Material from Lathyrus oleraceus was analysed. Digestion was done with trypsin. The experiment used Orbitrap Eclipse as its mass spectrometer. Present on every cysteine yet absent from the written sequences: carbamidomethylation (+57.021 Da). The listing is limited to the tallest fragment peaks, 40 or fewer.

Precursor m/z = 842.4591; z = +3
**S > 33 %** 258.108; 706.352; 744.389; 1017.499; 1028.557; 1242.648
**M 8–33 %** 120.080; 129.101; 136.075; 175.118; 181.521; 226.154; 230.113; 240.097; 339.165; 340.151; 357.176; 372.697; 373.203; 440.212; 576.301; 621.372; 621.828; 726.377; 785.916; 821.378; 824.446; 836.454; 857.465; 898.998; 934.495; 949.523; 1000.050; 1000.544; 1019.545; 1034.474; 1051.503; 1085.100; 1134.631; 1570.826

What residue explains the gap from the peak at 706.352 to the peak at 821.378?
The observed gap, 115.026, agrees with the residue mass of aspartate (D), 115.027.

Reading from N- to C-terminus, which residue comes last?
Arginine, R.

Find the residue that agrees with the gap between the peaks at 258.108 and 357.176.
Difference 99.068, in line with valine (V) (residue mass 99.068).

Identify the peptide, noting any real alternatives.
QEVLGTTIIGGTIPKPVDAPESFR
Est. probability: 0.99
Close rivals: n/a

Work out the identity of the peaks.
1242.648 is y11, 1017.499 is y9, 1028.557 is y20(2+), 706.352 is y6, 258.108 is b2, 1085.100 is y21(2+), 226.154 is internal-PK, 836.454 is p-H2O(3+), 357.176 is b3, 785.916 is y15(2+), 949.523 is y18(2+), 1134.631 is y22(2+), 1570.826 is y15, 230.113 is a2, 240.097 is b2-H2O, 1000.544 is y19(2+)+i, 621.828 is y11(2+), 340.151 is b3-NH3, 120.080 is Imm-F, 898.998 is y17(2+), 339.165 is b3-H2O, 175.118 is y1, 1000.050 is y19(2+), 824.446 is b8-H2O, 1019.545 is y20-H2O(2+), 821.378 is y7

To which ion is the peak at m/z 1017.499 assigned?
The annotation at m/z 1017.499 is y9, which stands for the last 9 residues (PVDAPESFR), charge 1+.

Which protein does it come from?
DNA-directed RNA polymerase subunit beta (rpoB, D5MAK7, Pisum sativum), residues 1017 to 1040; it is shared, with other genes numbering 1.